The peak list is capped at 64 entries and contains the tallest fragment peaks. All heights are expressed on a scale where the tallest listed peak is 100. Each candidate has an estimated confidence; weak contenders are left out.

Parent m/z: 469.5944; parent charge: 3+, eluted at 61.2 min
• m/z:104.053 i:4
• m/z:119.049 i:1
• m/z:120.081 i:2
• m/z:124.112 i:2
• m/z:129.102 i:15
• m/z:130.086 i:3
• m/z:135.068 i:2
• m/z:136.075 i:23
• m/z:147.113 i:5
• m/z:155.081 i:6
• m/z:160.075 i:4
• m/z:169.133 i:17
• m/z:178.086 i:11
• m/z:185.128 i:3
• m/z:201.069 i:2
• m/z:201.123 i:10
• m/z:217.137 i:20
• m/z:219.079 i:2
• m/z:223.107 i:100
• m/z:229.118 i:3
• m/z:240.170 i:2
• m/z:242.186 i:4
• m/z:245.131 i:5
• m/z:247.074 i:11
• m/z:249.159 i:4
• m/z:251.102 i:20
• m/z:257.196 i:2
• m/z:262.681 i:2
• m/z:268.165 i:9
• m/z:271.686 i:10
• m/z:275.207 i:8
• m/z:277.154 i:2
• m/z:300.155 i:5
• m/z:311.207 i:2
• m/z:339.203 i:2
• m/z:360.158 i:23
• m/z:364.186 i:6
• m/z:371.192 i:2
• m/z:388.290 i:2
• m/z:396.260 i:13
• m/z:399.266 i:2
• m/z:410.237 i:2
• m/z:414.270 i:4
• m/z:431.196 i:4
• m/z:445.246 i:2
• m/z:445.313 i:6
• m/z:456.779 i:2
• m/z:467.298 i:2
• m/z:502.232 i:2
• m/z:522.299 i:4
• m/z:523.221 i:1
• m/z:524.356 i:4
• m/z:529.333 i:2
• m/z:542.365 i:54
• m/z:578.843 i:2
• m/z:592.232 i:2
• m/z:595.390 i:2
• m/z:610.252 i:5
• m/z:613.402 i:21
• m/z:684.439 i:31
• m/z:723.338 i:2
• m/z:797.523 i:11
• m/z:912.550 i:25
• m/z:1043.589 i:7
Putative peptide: SYIMDIAAPGLKK (99%)
Bond coverage: 11 of 12
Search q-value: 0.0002
Protein match: Small heat shock protein (hsp20, D8DTJ5)
Measured neutral mass: 1405.761 Da
Labelled peaks: 147.113: y1+ | 275.207: y2+ | 388.290: y3+ | 445.313: y4+ | 542.365: y5+ | 271.686: y5++ | 613.402: y6+ | 684.439: y7+ | 797.523: y8+ | 399.266: y8++ | 912.550: y9+ | 456.779: y9++ | 1043.589: y10+ | 522.299: y10++ | 578.843: y11++ | 251.102: b2+ | 364.186: b3+ | 610.252: b5+ | 723.338: b6+ | 129.102: y1-H2O+ | 130.086: y1-NH3+ | 257.196: y2-H2O+ | 223.107: a2+ | 155.081: internal PG | 185.128: internal IA | 201.123: internal DI-CO | 217.137: internal IM-CO | 219.079: internal MD-CO | 229.118: internal DI | 242.186: internal LK | 245.131: internal IM | 247.074: internal MD | 249.159: internal YI-CO | 268.165: internal PGL | 277.154: internal YI | 300.155: internal DIA | 339.203: internal APGL | 360.158: internal IMD | 371.192: internal DIAA | 396.260: internal PGLK | 431.196: internal MDIA | 523.221: internal YIMD | 104.053: immonium M | 136.075: immonium Y

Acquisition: Taxonomy: Segatella baroniae B14. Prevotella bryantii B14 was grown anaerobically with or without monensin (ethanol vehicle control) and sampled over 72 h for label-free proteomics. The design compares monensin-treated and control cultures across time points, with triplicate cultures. Conditions of this sample: strain: B14; material: cells; medium: M2-B. The sample was digested using trypsin. Instrument: Q Exactive HF, HCD.